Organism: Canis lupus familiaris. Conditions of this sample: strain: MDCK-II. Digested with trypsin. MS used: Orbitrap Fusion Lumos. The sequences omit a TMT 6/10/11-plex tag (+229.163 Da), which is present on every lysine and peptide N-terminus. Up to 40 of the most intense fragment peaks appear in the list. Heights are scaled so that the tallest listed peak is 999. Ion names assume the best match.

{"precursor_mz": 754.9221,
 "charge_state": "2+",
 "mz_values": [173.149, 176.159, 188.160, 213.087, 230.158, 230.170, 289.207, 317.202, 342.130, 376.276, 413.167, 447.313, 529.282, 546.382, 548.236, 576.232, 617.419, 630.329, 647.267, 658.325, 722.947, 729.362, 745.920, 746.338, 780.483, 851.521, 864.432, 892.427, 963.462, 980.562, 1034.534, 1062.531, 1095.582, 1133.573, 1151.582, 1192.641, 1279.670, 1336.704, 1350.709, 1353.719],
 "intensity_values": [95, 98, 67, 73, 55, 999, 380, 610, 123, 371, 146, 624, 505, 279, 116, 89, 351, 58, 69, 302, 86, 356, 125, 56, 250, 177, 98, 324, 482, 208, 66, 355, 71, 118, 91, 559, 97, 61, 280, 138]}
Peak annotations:
y1 +K	376.28
y2 +A	447.31
y3 +V	546.38
y4 +A	617.42
y5 +Y	780.48
y6 +A	851.52
y7 +E	980.56
y8 +D	1095.58
y9 +P	1192.64
b1 +S	317.20
b3 +PD	529.28
b4 +E	658.33
b5 +A	729.36
b6 +Y	892.43
b7 +A	963.46
b8 +V	1062.53
b9 +A	1133.57
a1	289.21
a4	630.33
a6	864.43
a8	1034.53
parent-H2O++	745.92
int(PD)	213.09
int(PDE)	342.13
int(PDEA)	413.17
int(PDEAY)	576.23
int(PDEAYA)	647.27
whole tag	230.17
Interpretation: SPDEAYAVAK
Match confidence: confident
Molecular formula: C62[13C]8H111N13[15N]2O21
Calculated monoisotopic mass: 1507.8288 Da
Mass error: +0.6 ppm
Intensity explained: 87%
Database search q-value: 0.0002